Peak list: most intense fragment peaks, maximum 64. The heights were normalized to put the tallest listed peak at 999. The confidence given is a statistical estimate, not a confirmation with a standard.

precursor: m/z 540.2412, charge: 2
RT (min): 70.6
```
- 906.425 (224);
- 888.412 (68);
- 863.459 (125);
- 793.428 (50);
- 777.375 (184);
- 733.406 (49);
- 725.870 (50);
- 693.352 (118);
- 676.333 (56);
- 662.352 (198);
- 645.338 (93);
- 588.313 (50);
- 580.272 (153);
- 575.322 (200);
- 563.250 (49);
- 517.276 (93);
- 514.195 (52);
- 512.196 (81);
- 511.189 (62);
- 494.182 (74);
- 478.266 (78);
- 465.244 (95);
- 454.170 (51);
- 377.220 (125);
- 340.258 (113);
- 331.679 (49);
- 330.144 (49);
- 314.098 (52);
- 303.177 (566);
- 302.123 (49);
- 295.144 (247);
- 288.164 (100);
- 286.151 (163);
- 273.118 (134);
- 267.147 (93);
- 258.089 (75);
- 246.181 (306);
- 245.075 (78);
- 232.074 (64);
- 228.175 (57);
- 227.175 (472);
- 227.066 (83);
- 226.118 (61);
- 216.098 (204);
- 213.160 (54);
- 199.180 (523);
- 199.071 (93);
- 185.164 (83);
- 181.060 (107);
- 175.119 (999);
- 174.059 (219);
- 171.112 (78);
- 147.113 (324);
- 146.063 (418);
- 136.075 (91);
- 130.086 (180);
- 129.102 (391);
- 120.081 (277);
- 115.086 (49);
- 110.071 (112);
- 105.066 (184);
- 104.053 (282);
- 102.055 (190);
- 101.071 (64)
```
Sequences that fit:
* [Acetyl]-MEDSPTMVK (confidence 0.99)
Modified residues: acetylation on the N-terminus
Molecular formula: C44H74N10O17S2
Precursor mass error: +0.3 ppm
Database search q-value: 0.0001
Precursor neutral mass: 1078.468 Da
Order taken from the database: none
What each peak is: y1 (147.113), y2 (246.181), y3 (377.220), y4 (478.266), y5 (575.322), y5^2+ (288.164), y6 (662.352), y6^2+ (331.679), y7 (777.375), y8 (906.425), b1 (174.059), y1-18 (129.102), y1-17 (130.086), y8-18 (888.412), a1 (146.063), imm. E (102.055), imm. M (104.053)

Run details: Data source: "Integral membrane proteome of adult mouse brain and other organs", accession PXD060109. Sample species: Mus musculus. Recorded for this sample: genotype: wild type; material: spleen; extract: integral membrane fraction (carbonate-extracted); time: adult. Proteins were digested with trypsin.